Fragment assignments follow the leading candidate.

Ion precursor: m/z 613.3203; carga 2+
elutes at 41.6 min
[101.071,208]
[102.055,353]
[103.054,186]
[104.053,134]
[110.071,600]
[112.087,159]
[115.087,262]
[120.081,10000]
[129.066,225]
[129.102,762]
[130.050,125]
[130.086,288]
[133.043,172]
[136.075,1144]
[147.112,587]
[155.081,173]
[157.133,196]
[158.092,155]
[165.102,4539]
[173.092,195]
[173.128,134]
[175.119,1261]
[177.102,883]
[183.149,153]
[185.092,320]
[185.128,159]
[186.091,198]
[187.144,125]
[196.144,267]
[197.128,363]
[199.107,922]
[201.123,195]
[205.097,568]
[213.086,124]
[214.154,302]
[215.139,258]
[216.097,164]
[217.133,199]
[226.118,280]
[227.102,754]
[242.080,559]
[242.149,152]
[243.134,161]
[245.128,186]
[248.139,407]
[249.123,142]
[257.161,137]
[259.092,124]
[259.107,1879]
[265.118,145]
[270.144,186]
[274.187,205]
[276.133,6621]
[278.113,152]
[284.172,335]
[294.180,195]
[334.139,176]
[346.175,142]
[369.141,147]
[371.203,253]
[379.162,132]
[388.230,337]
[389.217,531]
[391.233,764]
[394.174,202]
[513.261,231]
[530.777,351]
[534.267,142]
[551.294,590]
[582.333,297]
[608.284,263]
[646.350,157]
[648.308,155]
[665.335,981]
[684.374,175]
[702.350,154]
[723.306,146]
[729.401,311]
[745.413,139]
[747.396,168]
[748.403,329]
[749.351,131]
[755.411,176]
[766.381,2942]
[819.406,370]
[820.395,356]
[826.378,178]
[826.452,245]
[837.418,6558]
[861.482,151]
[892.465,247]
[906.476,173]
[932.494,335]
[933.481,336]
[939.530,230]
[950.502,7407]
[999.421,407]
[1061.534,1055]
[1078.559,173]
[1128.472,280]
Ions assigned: 120.081 [immonium F]; 950.502 [y8+]; 276.133 [b2+]; 837.418 [y7+]; 766.381 [y6+]; 259.107 [b2-NH3+]; 175.119 [y1+]; 136.075 [immonium Y]; 1061.534 [y9-NH3+]; 665.335 [y5+]; 551.294 [y4+]; 389.217 [b3+]; 248.139 [a2+]; 819.406 [y7-H2O+]; 820.395 [b7-H2O+]; 530.777 [y9-H2O++]; 388.230 [y3+]; 933.481 [y8-NH3+]; 932.494 [y8-H2O+]; 214.154 [internal QI-CO]; 371.203 [b3-H2O+]; 101.071 [immonium Q]; 274.187 [y2+]; 157.133 [internal IA-CO]; 173.092 [internal AT]; 1078.559 [y9+]; 155.081 [internal AT-H2O]; 216.097 [internal TN]; 112.087 [immonium R-NH3]; 185.128 [internal IA]; 158.092 [y1-NH3+]; 648.308 [y5-NH3+]; 242.149 [internal QI]; 278.113 [internal NY]; 534.267 [y4-NH3+]; 257.161 [y2-NH3+]; 379.162 [internal TNY]; 749.351 [y6-NH3+]
Top candidate: FQIATNYNVR - very strong, 99%
Modified residues: none
Elemental formula: C55H84N16O16
Monoisotopic mass: 1224.6251 Da
Mass error: +0.8 ppm
Matched intensity: 68%
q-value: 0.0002
Neutral mass: 1224.626 Da

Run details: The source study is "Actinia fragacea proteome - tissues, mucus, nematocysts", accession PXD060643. Species: Actinia fragacea. Sample details: material: nematocysts; extract: SDT buffer protein extract, trypsin digest. The proteins were cleaved with trypsin. Analysis was carried out on Q Exactive HF.